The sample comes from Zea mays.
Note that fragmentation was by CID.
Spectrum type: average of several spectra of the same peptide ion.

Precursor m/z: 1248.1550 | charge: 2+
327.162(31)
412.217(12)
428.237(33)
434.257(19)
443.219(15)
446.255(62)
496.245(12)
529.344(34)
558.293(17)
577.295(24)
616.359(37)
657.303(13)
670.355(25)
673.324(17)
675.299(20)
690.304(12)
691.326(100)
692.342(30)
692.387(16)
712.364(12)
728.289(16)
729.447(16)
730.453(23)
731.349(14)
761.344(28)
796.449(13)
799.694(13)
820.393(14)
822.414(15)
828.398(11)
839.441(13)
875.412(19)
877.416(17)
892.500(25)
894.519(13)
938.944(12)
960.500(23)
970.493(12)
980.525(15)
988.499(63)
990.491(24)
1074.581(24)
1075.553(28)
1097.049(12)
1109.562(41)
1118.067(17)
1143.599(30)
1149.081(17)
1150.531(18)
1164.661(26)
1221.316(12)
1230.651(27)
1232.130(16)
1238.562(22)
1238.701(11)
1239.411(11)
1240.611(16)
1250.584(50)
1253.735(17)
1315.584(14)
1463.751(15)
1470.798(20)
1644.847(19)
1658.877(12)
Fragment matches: {"412.217": "internal NPSL", "428.237": "y4-H2O", "446.255": "y4", "577.295": "b6", "616.359": "y6", "673.324": "b7-H2O", "691.326": "b7", "729.447": "y7", "875.412": "b9", "892.500": "y8", "960.500": "a10", "970.493": "b10-H2O", "988.499": "b10", "1074.581": "y21++", "1075.553": "b11", "1109.562": "y22-NH3++", "1118.067": "y22++", "1315.584": "b13-NH3"}
Top hit: IFSGTANPSLSQEIASYLGLELGK (0.90)
Mods: none
Calculated monoisotopic mass: 2494.2955 Da
Matched intensity: 40%
Order not shown by the fragments: I1-F2, G4-A6, P8-S9, Q12-S16, G19-L20, E21-K24